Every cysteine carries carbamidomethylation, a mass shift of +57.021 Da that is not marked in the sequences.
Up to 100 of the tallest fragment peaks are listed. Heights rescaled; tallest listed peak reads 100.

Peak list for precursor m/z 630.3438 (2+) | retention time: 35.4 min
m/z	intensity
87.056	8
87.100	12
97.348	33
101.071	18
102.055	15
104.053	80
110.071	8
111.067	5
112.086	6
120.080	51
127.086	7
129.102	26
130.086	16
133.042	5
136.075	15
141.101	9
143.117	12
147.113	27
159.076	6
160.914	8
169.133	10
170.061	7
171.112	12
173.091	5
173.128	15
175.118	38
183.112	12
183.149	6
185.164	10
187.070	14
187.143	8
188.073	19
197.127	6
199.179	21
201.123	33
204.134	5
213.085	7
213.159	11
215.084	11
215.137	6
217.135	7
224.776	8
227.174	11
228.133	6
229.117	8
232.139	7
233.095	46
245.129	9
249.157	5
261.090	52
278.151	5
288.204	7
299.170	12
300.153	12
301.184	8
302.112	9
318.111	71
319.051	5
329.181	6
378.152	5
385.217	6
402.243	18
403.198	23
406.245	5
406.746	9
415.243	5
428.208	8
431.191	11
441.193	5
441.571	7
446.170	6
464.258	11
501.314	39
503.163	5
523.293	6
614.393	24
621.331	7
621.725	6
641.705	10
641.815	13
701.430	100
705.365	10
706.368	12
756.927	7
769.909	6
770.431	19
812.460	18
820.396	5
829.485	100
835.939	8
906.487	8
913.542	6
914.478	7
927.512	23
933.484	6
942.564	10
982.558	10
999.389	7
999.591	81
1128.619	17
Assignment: MEGLQSLVNLR, very strong
Cleavages seen: 10 of 10
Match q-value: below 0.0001
Observed mass: 1258.673 Da
Order not shown by the fragments: none
Assignments:
- 87.056: immonium N
- 101.071: immonium Q
- 102.055: immonium E
- 104.053: immonium M
- 112.086: immonium R-NH3
- 143.117: int. GL-CO
- 159.076: int. EG-CO
- 171.112: int. GL
- 173.128: int. SL-CO
- 175.118: y(1)
- 183.112: int. SL-H2O
- 185.164: int. LV-CO
- 187.070: int. EG
- 201.123: int. SL
- 213.159: int. LV
- 228.133: int. NL
- 233.095: a(2)
- 261.090: b(2)
- 288.204: y(2)
- 299.170: int. GLQ
- 300.153: int. EGL
- 318.111: b(3)
- 329.181: int. LQS
- 385.217: y(3)-NH3
- 402.243: y(3)
- 403.198: a(4)
- 406.245: y(7)-H2O^2
- 415.243: y(7)^2
- 431.191: b(4)
- 501.314: y(4)
- 614.393: y(5)
- 621.331: prec-H2O^2
- 701.430: y(6)
- 812.460: y(7)-NH3
- 829.485: y(7)
- 942.564: y(8)
- 982.558: y(9)-NH3
- 999.591: y(9)
- 1128.619: y(10)

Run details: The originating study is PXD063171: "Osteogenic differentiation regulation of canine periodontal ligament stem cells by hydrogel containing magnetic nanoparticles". Sample source (organism): Canis lupus lupus. Conditions of this sample: material: periodontal ligament stem cells. Digestion of the proteins employed trypsin. Data were collected on Q Exactive.